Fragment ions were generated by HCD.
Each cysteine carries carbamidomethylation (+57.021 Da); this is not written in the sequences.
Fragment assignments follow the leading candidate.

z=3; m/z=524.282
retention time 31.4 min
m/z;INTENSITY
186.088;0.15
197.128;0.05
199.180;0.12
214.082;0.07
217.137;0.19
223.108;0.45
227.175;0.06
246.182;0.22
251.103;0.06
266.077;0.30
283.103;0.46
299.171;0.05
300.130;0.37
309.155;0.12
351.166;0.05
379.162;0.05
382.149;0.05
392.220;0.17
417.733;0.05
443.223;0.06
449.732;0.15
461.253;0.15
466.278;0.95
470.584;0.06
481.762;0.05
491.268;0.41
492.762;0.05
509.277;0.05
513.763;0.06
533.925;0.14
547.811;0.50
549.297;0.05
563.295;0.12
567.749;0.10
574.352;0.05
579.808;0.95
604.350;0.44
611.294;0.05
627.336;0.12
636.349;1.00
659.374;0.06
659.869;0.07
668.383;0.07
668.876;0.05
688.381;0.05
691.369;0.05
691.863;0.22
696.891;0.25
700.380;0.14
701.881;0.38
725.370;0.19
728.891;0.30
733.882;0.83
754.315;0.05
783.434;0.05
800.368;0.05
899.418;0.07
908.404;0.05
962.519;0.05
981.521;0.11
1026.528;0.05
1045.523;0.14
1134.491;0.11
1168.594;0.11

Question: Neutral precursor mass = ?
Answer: The expression (m/z − 1.00728) × 3 evaluates to 1569.824 Da.

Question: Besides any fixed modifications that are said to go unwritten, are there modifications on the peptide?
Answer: Reportable modification: yes; oxidation on M10.

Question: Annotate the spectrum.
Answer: y2 = 246.182, b3-17 = 283.103, internal GQL = 299.171, b3 = 300.130, y6^2 = 392.220, y7-64^2 = 417.733, y7^2 = 449.732, y4-64 = 466.278, b5-17 = 509.277, y9-64^2 = 547.811, y9^2 = 579.808, y10-64^2 = 604.350, y5 = 627.336, y10^2 = 636.349, y11-64^2 = 668.383, y11-18^2 = 691.369, y11-17^2 = 691.863, y12-64^2 = 696.891, y11^2 = 700.380, y12^2 = 728.891, y6 = 783.434, y8-64 = 981.521, y8 = 1045.523

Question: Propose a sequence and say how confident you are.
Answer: NGQLLFDRPM(ox)HVK
Est. probability: 99%

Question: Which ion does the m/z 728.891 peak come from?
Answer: What appears at m/z 728.891 is y12^2, namely the last 12 residues (GQLLFDRPMHVK), charge 2+.